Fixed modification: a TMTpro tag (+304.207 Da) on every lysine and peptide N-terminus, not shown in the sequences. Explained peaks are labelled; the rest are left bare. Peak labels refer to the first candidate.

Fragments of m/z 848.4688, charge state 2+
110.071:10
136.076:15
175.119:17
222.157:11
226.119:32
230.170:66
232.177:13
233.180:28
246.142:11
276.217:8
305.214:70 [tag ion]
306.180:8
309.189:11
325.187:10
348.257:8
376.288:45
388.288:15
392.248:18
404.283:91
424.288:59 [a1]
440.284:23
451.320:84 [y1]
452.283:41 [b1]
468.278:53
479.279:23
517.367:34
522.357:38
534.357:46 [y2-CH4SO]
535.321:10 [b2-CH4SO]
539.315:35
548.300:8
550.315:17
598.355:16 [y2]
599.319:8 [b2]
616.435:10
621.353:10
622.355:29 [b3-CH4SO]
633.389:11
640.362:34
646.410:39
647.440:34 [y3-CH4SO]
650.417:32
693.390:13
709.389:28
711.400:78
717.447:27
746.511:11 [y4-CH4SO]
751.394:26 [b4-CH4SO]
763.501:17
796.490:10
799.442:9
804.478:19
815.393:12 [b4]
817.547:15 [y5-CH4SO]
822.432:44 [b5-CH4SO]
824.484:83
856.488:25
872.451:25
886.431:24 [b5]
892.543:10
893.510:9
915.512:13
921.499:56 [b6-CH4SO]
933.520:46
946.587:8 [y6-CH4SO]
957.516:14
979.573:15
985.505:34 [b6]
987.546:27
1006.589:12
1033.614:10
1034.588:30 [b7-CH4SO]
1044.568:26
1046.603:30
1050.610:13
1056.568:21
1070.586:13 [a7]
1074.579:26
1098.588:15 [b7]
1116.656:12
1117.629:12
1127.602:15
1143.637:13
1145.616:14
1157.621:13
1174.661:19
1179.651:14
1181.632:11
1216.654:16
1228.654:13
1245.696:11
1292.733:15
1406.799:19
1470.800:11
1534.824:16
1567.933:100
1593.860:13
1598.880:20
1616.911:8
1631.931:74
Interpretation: FM[Oxidation]SEAVIM[Oxidation]K
How sure: 90%
Alternative assignments: none found
PTMs: oxidation on M2 and oxidation on M8 | Molecular formula: C63[13C]14H128N12[15N]4O21S2 | Explained intensity: 27% | Source protein: Protein-tyrosine kinase 2-beta (Ptk2b, Q9QVP9) | Location: 471-479 | Observed mass: 1694.923 Da | Order not fixed by the main ion series: S3-E4

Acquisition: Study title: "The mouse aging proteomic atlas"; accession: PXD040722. The sample is from Mus musculus. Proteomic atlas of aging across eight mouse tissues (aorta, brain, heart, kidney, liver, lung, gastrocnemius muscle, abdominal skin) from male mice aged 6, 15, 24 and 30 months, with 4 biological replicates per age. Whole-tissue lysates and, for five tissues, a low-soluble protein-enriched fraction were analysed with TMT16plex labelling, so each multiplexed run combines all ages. Tissue pulverised in liquid nitrogen; whole-tissue lysate in Laemmli buffer or low-soluble fraction after SDS/water washes; S-Trap trypsin digestion, TMT16plex labelling, high-pH RP fractionation; nano-LC C18 on Orbitrap Fusion Lumos, positive DDA. Conditions of this sample: strain: C57BL/6J; genotype: wild type; mixed in run: ages 6, 15, 24 and 30 months. The digestion used trypsin. The instrument was Orbitrap Fusion Lumos.